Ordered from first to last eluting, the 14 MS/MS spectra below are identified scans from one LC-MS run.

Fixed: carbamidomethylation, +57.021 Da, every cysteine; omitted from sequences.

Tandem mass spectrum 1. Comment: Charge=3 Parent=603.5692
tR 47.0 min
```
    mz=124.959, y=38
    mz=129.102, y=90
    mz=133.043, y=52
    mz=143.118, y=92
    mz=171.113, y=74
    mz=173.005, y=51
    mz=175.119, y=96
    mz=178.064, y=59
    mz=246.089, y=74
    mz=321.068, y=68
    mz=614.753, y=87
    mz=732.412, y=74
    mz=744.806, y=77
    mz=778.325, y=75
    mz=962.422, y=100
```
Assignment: CCM[Oxidation]LGNAAHCEQADR - 0.90
Precursor error: -0.0 ppm | Measured neutral mass: 1807.686 Da | Order not shown by the fragments: M3-L4, G5-H9, C10-D14
Explained peaks:
- 175.119: y1
- 143.118: int. LG-CO
- 614.753: y11++
- 744.806: y13++
- 778.325: y6
- 171.113: int. LG
- 321.068: b2
- 133.043: a1

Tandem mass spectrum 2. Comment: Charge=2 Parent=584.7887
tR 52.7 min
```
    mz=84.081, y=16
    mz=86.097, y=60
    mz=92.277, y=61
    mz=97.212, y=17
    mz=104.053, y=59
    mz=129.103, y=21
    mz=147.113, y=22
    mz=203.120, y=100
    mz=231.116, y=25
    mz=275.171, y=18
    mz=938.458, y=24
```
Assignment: MVNTM[Oxidation]STLAGK - 0.90
Precursor error: +0.1 ppm | Measured neutral mass: 1167.563 Da | Order not shown by the fragments: M1-V2, N3-L8, A9-G10
Explained peaks:
- 203.120: a2
- 86.097: L/I immonium
- 104.053: M immonium
- 231.116: b2
- 938.458: y9
- 147.113: y1
- 129.103: y1-H2O
- 275.171: y3
- 84.081: K-NH3 immonium

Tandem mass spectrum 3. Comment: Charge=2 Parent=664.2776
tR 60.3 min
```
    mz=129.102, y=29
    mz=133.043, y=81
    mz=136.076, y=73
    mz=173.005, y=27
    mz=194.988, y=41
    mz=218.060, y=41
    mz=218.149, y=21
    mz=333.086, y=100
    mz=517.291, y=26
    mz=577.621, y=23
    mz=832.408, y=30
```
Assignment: CGDYDAEVEAAK - 0.90
Precursor error: +0.6 ppm | Measured neutral mass: 1326.541 Da | Order not shown by the fragments: C1-G2, D5-E7, V8-A10, A11-K12
Explained peaks:
- 333.086: b3
- 133.043: a1
- 136.076: Y immonium
- 218.060: b2
- 832.408: y8
- 129.102: y1-H2O
- 517.291: y5
- 218.149: y2

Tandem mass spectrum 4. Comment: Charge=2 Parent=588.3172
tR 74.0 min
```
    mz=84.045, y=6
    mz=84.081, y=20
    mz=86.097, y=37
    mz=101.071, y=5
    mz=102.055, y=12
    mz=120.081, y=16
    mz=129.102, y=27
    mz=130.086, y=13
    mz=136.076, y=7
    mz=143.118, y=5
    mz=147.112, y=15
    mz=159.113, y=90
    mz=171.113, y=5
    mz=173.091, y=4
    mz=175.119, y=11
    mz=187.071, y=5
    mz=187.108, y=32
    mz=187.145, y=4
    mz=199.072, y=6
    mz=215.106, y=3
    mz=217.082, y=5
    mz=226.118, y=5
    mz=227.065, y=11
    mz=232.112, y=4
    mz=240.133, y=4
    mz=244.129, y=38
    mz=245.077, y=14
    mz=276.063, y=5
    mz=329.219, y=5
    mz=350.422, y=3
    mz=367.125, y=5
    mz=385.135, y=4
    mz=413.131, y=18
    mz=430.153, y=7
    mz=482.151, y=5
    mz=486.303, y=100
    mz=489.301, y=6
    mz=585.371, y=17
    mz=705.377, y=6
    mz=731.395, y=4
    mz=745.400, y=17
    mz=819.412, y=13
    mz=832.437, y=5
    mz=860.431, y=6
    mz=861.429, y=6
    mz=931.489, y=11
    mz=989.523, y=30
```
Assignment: SVGLNTDTLQK - 0.99
Precursor error: +0.4 ppm | Measured neutral mass: 1174.620 Da | Order not shown by the fragments: S1-V2, T6-D7, T8-Q10
Explained peaks:
- 159.113: a2
- 244.129: b3
- 86.097: L/I immonium
- 187.108: b2
- 989.523: y9
- 129.102: y1-H2O
- 84.081: K-NH3 immonium
- 147.112: y1
- 819.412: y7
- 130.086: y1-NH3
- 84.045: Q-NH3 immonium
- 705.377: y6
- 199.072: int. TD-H2O
- 489.301: y4
- 226.118: b3-H2O
- 217.082: int. TD
- 143.118: int. GL-CO
- 171.113: int. GL
- 101.071: Q immonium
Probably mixed in: EDADCVPTLR (2+), giving y1 175.119, b2 245.077, y4 486.303, y5 585.371, y6 745.400, y7 860.431

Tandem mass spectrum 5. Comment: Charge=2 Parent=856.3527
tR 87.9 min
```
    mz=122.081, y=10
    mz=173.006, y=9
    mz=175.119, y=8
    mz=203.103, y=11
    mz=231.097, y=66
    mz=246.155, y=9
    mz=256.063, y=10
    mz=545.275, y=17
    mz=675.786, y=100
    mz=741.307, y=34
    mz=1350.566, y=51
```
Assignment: TEMPGCSLCMGNQAR - 0.90
Precursor error: -2.2 ppm | Measured neutral mass: 1710.691 Da | Order not shown by the fragments: T1-E2, P4-M10, G11-Q13
Explained peaks:
- 675.786: y12++
- 231.097: b2
- 1350.566: y12
- 741.307: y13++
- 545.275: y5
- 203.103: a2
- 246.155: y2
- 175.119: y1

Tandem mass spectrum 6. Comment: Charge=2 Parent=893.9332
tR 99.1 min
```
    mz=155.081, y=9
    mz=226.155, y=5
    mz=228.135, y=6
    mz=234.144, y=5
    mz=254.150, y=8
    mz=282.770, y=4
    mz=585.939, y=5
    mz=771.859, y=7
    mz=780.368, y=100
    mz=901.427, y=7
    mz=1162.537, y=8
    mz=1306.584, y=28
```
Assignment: INPGVGSGGFSSSTTGFSK - 0.90
Precursor error: -0.8 ppm | Measured neutral mass: 1785.852 Da | Order not shown by the fragments: I1-N2, P3-V5, G6-S7, G8-F10, S11-F17, S18-K19
Explained peaks:
- 780.368: y17++
- 1306.584: y14
- 155.081: int. PG
- 1162.537: y12
- 254.150: int. PGV
- 771.859: y17-NH3++
- 901.427: y9
- 228.135: b2
- 234.144: y2

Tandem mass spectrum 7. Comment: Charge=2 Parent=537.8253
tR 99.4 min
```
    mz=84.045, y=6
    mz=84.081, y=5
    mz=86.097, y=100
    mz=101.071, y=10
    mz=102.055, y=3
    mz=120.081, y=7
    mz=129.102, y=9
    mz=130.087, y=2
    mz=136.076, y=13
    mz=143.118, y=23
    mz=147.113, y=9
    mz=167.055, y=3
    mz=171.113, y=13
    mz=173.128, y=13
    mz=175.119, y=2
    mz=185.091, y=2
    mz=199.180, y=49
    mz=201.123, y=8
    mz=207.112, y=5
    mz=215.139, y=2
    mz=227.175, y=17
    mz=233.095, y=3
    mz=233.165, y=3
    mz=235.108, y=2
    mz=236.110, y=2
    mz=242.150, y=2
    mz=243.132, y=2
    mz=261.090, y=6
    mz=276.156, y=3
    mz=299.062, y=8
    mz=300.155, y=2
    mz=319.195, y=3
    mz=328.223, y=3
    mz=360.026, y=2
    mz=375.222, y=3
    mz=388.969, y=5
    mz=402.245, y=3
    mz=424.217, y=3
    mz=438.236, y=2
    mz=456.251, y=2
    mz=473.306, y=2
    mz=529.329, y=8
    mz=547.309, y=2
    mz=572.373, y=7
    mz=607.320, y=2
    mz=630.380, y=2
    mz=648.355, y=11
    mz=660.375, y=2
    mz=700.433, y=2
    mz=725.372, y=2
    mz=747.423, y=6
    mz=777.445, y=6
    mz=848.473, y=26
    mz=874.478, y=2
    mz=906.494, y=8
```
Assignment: LITVSSVVEK - 0.99
Precursor error: +2.6 ppm | Measured neutral mass: 1073.636 Da | Order not shown by the fragments: S5-V7
Explained peaks:
- 86.097: L/I immonium
- 199.180: a2
- 848.473: y8
- 227.175: b2
- 173.128: int. TV-CO
- 648.355: y6
- 129.102: y1-H2O
- 147.113: y1
- 201.123: int. TV
- 747.423: y7
- 84.045: E-H2O immonium
- 84.081: K-NH3 immonium
- 375.222: y3
- 102.055: E immonium
- 276.156: y2
- 328.223: b3
- 215.139: int. IT
- 130.087: y1-NH3

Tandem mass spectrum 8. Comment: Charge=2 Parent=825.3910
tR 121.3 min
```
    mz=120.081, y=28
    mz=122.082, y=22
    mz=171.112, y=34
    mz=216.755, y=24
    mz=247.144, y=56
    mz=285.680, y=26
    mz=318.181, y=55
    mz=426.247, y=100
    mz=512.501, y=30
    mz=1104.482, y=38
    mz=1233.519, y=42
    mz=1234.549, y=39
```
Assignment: VFAVEYDDGIDGPPR - 0.90
Precursor error: -3.5 ppm | Measured neutral mass: 1648.767 Da | Order not shown by the fragments: V1-F2, V4-D11, G12-R15
Explained peaks:
- 426.247: y4
- 247.144: b2
- 318.181: b3
- 171.112: int. AV
- 120.081: F immonium

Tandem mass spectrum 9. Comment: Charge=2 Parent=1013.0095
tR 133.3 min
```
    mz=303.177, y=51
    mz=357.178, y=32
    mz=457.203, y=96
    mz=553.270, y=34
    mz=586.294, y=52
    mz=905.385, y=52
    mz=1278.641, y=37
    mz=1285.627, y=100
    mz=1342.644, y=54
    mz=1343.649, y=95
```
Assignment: NVNEILGPAVIGM[Oxidation]DPADQR - 0.90
Precursor error: +2.3 ppm | Measured neutral mass: 2024.004 Da | Order not shown by the fragments: N1-E4, P8-I11, G12-D14, P15-D17, Q18-R19
Explained peaks:
- 1285.627: y12
- 457.203: b4
- 1342.644: y13
- 905.385: y8
- 586.294: y5
- 303.177: y2
- 1278.641: y13-CH4SO
- 553.270: b5-NH3
- 357.178: int. NEI

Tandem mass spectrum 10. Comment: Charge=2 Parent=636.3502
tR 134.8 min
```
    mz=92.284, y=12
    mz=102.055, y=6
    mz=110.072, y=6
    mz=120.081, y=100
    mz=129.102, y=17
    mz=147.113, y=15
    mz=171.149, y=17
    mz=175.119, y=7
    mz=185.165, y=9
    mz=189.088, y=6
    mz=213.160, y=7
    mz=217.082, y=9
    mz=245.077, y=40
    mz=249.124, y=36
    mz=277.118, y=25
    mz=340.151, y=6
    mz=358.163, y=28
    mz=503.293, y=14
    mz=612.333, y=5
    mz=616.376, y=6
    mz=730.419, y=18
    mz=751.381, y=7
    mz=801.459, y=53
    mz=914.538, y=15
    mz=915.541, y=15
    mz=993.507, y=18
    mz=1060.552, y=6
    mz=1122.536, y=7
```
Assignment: EDLIANLGTVAR - 0.99
Precursor error: -1.8 ppm | Measured neutral mass: 1270.686 Da | Order not shown by the fragments: E1-D2, G8-A11
Explained peaks:
- 801.459: y8
- 245.077: b2
- 358.163: b3
- 730.419: y7
- 915.541: y9 isotope
- 914.538: y9
- 503.293: y5
- 217.082: a2
- 175.119: y1
- 616.376: y6
- 102.055: a1
- 340.151: b3-H2O

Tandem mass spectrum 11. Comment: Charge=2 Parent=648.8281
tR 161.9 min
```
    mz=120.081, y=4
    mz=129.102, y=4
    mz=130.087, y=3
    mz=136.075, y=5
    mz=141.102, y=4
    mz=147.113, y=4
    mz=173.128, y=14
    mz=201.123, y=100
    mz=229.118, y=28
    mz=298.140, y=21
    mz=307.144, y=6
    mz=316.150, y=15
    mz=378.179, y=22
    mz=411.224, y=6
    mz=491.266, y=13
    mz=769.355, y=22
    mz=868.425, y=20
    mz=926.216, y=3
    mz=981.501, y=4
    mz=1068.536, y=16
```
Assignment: DISLVDYIACK - 0.99
Precursor error: -1.1 ppm | Measured neutral mass: 1295.642 Da | Order not shown by the fragments: D1-I2, D6-Y7
Explained peaks:
- 201.123: a2
- 229.118: b2
- 769.355: y6
- 378.179: y3
- 298.140: b3-H2O
- 868.425: y7
- 1068.536: y9
- 316.150: b3
- 491.266: y4
- 411.224: b4-H2O
- 307.144: y2
- 136.075: Y immonium
- 129.102: y1-H2O
- 981.501: y8
- 147.113: y1
- 130.087: y1-NH3

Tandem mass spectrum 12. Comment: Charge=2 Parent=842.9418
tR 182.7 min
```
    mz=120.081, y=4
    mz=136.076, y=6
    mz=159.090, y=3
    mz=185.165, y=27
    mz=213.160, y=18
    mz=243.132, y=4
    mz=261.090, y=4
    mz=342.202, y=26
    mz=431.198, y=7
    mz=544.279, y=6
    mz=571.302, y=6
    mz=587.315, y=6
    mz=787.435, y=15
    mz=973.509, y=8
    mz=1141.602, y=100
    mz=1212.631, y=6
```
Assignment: VIEMAPAWSLPDSLR - 0.99
Precursor error: +2.1 ppm | Measured neutral mass: 1683.869 Da | Order not shown by the fragments: V1-I2, P6-A7, S9-L10, P11-R15
Explained peaks:
- 1141.602: y10
- 185.165: a2
- 342.202: b3
- 213.160: b2
- 787.435: y7
- 973.509: y8
- 1212.631: y11
- 587.315: y5
- 544.279: b5
- 571.302: y10++
- 261.090: int. EM
- 243.132: int. IE
- 159.090: W immonium

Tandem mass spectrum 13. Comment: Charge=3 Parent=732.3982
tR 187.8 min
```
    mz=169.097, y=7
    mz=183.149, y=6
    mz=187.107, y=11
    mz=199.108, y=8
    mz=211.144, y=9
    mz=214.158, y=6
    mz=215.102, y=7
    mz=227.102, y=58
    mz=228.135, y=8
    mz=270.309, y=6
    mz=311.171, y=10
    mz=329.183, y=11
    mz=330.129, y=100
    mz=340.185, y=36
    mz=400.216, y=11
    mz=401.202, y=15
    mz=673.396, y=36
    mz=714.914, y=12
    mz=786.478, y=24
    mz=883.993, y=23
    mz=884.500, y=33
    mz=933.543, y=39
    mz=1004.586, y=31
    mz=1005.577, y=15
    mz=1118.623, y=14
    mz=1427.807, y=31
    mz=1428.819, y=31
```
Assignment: VDDVPEIPLVLDNTLESAKK - 0.90
Precursor error: -0.2 ppm | Measured neutral mass: 2194.173 Da | Order not shown by the fragments: V1-D2, P5-I7, P8-V10, L11-K20
Explained peaks:
- 330.129: b3
- 933.543: y17++
- 340.185: int. PEI
- 884.500: y16++ isotope
- 1428.819: y13 isotope
- 1427.807: y13
- 883.993: y16++
- 401.202: int. LESA
- 1118.623: y10
- 329.183: int. NTL
- 187.107: a2
- 311.171: int. NTL-H2O
- 215.102: b2

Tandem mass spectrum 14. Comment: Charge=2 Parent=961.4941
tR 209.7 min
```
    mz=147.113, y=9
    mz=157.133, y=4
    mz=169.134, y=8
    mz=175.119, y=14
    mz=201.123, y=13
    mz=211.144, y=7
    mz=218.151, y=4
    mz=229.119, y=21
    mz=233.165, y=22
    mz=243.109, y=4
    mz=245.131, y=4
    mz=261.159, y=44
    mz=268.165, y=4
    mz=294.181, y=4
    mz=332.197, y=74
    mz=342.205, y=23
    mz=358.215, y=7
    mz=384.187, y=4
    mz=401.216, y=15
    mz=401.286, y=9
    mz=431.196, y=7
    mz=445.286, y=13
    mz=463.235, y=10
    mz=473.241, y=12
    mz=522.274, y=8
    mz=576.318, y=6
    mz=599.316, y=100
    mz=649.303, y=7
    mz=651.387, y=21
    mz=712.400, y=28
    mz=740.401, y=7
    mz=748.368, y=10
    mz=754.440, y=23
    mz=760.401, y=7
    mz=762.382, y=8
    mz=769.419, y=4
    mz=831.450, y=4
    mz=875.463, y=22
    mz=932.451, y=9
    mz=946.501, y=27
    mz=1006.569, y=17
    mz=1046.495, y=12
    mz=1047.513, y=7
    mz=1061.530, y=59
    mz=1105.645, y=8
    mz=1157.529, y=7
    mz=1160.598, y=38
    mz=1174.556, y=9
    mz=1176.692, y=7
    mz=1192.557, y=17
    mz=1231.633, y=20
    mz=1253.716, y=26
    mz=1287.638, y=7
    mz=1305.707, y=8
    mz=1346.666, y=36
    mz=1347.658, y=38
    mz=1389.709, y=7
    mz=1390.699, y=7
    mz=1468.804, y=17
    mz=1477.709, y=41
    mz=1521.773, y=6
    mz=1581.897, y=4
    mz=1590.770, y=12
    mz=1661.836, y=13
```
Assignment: IFALMDAVDAYIPTPER - 0.99
Precursor error: +4.2 ppm | Measured neutral mass: 1920.974 Da | Order not shown by the fragments: I1-F2, P13-T14, P15-E16
Explained peaks:
- 599.316: y5
- 332.197: b3
- 1061.530: y9
- 261.159: b2
- 1477.709: y13
- 1347.658: y12 isotope
- 1160.598: y10
- 1346.666: y12
- 712.400: y6
- 946.501: y8
- 233.165: a2
- 875.463: y7
- 1231.633: y11
- 1192.557: b11-H2O
- 401.216: y3
- 175.119: y1
- 445.286: b4
- 1661.836: y15
- 1590.770: y14
- 463.235: int. FALM
- 762.382: b7
- 1047.513: b10
- 431.196: int. ALMD
- 211.144: int. IP
- 576.318: b5
- 1521.773: b14
- 384.187: y3-NH3
- 245.131: int. LM

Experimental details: Digestion protease: trypsin. The instrument was Q Exactive.